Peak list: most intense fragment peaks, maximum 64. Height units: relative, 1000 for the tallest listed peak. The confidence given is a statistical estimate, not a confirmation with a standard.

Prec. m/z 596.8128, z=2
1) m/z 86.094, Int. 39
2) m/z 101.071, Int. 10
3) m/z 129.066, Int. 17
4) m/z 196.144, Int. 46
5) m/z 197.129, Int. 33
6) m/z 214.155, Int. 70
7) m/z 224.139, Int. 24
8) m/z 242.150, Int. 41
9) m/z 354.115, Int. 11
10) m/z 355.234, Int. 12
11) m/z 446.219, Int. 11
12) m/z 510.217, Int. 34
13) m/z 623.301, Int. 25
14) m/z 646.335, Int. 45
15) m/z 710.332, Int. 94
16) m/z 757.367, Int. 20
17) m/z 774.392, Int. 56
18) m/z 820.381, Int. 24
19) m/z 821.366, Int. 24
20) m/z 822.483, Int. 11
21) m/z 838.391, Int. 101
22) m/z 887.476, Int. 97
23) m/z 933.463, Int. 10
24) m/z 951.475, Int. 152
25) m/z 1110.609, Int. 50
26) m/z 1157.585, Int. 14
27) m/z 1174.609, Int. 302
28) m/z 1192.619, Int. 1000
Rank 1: QIIQSIRM[Oxidation]GM (prob. 60%); or QIIQSIRMGM[Oxidation] (prob. 40%)
Neutral mass: 1191.611 Da
Peaks accounted for (best match):
1) m/z 86.094, Int. 39 = immonium L/I
2) m/z 101.071, Int. 10 = a1
3) m/z 129.066, Int. 17 = ?
4) m/z 196.144, Int. 46 = ?
5) m/z 197.129, Int. 33 = ?
6) m/z 214.155, Int. 70 = a2
7) m/z 224.139, Int. 24 = b2-H2O
8) m/z 242.150, Int. 41 = b2
9) m/z 354.115, Int. 11 = y3
10) m/z 355.234, Int. 12 = b3
11) m/z 446.219, Int. 11 = y4-CH4SO
12) m/z 510.217, Int. 34 = y4
13) m/z 623.301, Int. 25 = y5
14) m/z 646.335, Int. 45 = y6-CH4SO
15) m/z 710.332, Int. 94 = y6
16) m/z 757.367, Int. 20 = ?
17) m/z 774.392, Int. 56 = y7-CH4SO
18) m/z 820.381, Int. 24 = y7-H2O
19) m/z 821.366, Int. 24 = y7-NH3
20) m/z 822.483, Int. 11 = b7-NH3
21) m/z 838.391, Int. 101 = y7
22) m/z 887.476, Int. 97 = y8-CH4SO
23) m/z 933.463, Int. 10 = y8-H2O
24) m/z 951.475, Int. 152 = y8
25) m/z 1110.609, Int. 50 = ?
26) m/z 1157.585, Int. 14 = ?
27) m/z 1174.609, Int. 302 = ?
28) m/z 1192.619, Int. 1000 = precursor

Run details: The specimen is from Homo sapiens. Sample conditions: run type: fraction series; strain: SK-N-MC expressing HLA-A*02:01; material: cells; health: Ewing sarcoma; treatment: untreated; extract: HLA class I peptides (bb7.2 immunoprecipitation); fraction: 3. The experiment did not involve protease digestion of the sample. Run on Orbitrap Fusion.